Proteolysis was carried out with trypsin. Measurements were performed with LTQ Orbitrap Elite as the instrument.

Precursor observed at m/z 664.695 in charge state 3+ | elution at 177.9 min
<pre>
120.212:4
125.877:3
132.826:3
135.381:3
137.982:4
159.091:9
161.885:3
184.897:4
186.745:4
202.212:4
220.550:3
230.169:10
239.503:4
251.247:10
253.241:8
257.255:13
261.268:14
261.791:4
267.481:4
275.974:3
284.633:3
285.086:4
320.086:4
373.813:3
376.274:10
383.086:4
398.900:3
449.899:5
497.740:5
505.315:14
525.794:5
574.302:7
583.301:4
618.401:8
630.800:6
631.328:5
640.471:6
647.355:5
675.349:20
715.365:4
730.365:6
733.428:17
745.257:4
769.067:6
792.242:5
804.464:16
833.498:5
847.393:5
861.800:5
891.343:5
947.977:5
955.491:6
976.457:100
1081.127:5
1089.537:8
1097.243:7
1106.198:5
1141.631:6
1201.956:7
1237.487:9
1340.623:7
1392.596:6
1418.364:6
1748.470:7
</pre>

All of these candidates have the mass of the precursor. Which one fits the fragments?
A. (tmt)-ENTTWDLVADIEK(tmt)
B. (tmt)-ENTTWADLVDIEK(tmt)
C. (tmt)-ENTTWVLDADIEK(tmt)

Answer: A

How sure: near certain
Identified fragments: imm. W 159.091; whole tag 230.169; y1 376.274; y2 505.315; b3 574.302; y3 618.401; a4 647.355; b4 675.349; y4 733.428; y5 804.464; b6 976.457; b7 1089.537